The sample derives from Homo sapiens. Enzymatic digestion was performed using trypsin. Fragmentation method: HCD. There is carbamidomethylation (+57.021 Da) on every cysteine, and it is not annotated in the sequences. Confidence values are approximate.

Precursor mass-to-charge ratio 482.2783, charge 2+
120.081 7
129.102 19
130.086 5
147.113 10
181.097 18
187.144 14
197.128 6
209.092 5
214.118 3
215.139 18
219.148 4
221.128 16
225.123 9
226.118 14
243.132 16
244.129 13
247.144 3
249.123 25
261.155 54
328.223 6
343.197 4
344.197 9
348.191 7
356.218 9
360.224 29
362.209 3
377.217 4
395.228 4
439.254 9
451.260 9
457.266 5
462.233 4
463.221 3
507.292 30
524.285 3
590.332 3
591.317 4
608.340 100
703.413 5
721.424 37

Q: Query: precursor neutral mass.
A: From (m/z − 1.00728) × 2 we get 962.542 Da.

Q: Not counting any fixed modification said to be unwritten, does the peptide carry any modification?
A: Yes, specifically acetylation on the N-terminus.

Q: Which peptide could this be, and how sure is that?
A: (ac)-SLITFVNK
Conf.: confident

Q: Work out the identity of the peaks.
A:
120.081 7 F immonium
129.102 19 y1-H2O
130.086 5 y1-NH3
147.113 10 y1
181.097 18 ?
187.144 14 ?
197.128 6 ?
209.092 5 ?
214.118 3 VN internal
215.139 18 a2
219.148 4 FV-CO internal
221.128 16 TF-CO internal
225.123 9 b2-H2O
226.118 14 ?
243.132 16 b2
244.129 13 y2-NH3
247.144 3 FV internal
249.123 25 TF internal
261.155 54 y2
328.223 6 a3
343.197 4 y3-NH3
344.197 9 ITF-H2O internal
348.191 7 TFV internal
356.218 9 b3
360.224 29 y3
362.209 3 ITF internal
377.217 4 ?
395.228 4 ?
439.254 9 b4-H2O
451.260 9 ?
457.266 5 b4
462.233 4 TFVN internal
463.221 3 ?
507.292 30 y4
524.285 3 ?
590.332 3 y5-H2O
591.317 4 y5-NH3
608.340 100 y5
703.413 5 ?
721.424 37 y6

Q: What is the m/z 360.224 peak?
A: m/z 360.224 is due to y3, that is, the last 3 residues (VNK), charge 1+.

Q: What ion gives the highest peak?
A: m/z 608.340 = y5; the last 5 residues (TFVNK), charge 1+.